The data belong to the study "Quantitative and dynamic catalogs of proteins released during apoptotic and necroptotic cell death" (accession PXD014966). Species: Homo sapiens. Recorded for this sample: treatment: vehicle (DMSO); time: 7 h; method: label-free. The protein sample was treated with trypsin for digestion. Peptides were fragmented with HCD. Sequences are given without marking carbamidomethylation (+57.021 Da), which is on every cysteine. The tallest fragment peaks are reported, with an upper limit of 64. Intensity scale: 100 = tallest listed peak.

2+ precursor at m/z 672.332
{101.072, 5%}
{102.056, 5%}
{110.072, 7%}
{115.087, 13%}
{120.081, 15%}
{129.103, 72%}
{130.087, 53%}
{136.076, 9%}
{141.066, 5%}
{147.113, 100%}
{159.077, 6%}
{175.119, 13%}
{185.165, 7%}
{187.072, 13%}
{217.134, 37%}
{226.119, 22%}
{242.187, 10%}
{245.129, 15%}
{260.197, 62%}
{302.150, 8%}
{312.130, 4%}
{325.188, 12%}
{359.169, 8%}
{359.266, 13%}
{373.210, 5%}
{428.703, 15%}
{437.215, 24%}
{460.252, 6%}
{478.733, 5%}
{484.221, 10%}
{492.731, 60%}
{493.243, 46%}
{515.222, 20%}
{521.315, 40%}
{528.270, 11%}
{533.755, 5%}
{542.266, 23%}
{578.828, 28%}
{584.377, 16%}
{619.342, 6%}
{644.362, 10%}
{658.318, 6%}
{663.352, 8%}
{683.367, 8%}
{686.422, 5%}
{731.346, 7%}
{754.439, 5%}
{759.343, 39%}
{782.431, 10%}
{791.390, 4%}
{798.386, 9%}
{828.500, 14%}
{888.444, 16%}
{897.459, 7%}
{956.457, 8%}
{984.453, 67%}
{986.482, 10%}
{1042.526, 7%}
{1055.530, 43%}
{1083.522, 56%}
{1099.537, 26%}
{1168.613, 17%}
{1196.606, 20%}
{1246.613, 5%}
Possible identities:
  PFGGPPGDELTTR - strong
Elemental formula: C59H90N16O20
Backbone bonds with an ion: 8 of 12
Source protein: ARF GTPase-activating protein GIT1 (GIT1, Q9Y2X7)
Residues: 518-530
Organism: Homo sapiens
Precursor neutral mass: 1342.649 Da
Order not fixed by the main ion series: G7-D8, E9-T12
Peak annotations:
{101.072, 5%} n/a
{102.056, 5%} imm E
{110.072, 7%} n/a
{115.087, 13%} n/a
{120.081, 15%} imm F
{129.103, 72%} n/a
{130.087, 53%} n/a
{136.076, 9%} n/a
{141.066, 5%} n/a
{147.113, 100%} n/a
{159.077, 6%} n/a
{175.119, 13%} y1
{185.165, 7%} n/a
{187.072, 13%} n/a
{217.134, 37%} a2
{226.119, 22%} n/a
{242.187, 10%} n/a
{245.129, 15%} b2
{260.197, 62%} n/a
{302.150, 8%} b3
{312.130, 4%} n/a
{325.188, 12%} n/a
{359.169, 8%} b4
{359.266, 13%} n/a
{373.210, 5%} n/a
{428.703, 15%} n/a
{437.215, 24%} n/a
{460.252, 6%} n/a
{478.733, 5%} n/a
{484.221, 10%} n/a
{492.731, 60%} n/a
{493.243, 46%} n/a
{515.222, 20%} n/a
{521.315, 40%} n/a
{528.270, 11%} n/a
{533.755, 5%} n/a
{542.266, 23%} n/a
{578.828, 28%} n/a
{584.377, 16%} n/a
{619.342, 6%} y5
{644.362, 10%} n/a
{658.318, 6%} n/a
{663.352, 8%} n/a
{683.367, 8%} n/a
{686.422, 5%} n/a
{731.346, 7%} n/a
{754.439, 5%} n/a
{759.343, 39%} n/a
{782.431, 10%} n/a
{791.390, 4%} y7
{798.386, 9%} n/a
{828.500, 14%} n/a
{888.444, 16%} y8
{897.459, 7%} n/a
{956.457, 8%} n/a
{984.453, 67%} n/a
{986.482, 10%} n/a
{1042.526, 7%} y10
{1055.530, 43%} n/a
{1083.522, 56%} n/a
{1099.537, 26%} y11
{1168.613, 17%} n/a
{1196.606, 20%} n/a
{1246.613, 5%} y12